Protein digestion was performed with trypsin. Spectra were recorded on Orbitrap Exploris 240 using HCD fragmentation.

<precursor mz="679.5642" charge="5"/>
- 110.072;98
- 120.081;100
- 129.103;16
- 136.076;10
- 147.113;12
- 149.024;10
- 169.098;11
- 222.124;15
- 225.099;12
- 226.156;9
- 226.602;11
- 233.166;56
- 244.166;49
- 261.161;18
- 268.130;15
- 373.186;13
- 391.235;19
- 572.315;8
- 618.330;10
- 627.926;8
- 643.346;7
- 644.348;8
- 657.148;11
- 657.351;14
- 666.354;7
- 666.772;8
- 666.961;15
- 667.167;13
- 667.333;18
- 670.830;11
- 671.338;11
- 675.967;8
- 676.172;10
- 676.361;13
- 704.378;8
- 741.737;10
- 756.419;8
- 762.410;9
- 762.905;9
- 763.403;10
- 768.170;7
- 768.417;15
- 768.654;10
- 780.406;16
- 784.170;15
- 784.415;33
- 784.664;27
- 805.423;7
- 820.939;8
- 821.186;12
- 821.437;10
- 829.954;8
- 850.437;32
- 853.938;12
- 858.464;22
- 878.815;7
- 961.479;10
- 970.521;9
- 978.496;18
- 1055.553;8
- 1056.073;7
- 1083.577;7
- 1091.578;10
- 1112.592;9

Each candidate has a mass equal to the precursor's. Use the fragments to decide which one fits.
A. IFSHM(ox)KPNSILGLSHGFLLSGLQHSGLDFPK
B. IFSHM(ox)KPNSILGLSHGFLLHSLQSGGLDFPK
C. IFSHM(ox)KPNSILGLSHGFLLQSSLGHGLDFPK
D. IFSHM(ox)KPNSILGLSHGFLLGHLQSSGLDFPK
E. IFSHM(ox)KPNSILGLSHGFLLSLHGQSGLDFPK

Option D, IFSHM(ox)KPNSILGLSHGFLLGHLQSSGLDFPK. The number of matched b and y ions is 14 for A, 13 for B, 13 for C, 19 for D and 14 for E.

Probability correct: 99%
Annotated peaks:
120.081	imm(F)
110.072	imm(H)
233.166	a2
244.166	y2
850.437	y8
858.464	y16++
391.235	y3
261.161	b2
978.496	y9
129.103	y1-H2O
768.417	b21+++
676.361	y6
147.113	y1
225.099	SH internal
618.330	y17+++
821.437	y15-NH3++
741.737	y21+++
763.403	y7
961.479	y9-NH3
676.172	prec-H2O^5 iso1
1091.578	y10
226.156	y2-H2O
762.905	b14-NH3++
970.521	y18++
762.410	b14-H2O++
756.419	y14++
1055.553	y20++
675.967	prec-H2O^5
829.954	y15++
820.939	y15-H2O++
878.815	y25+++
1083.577	b20++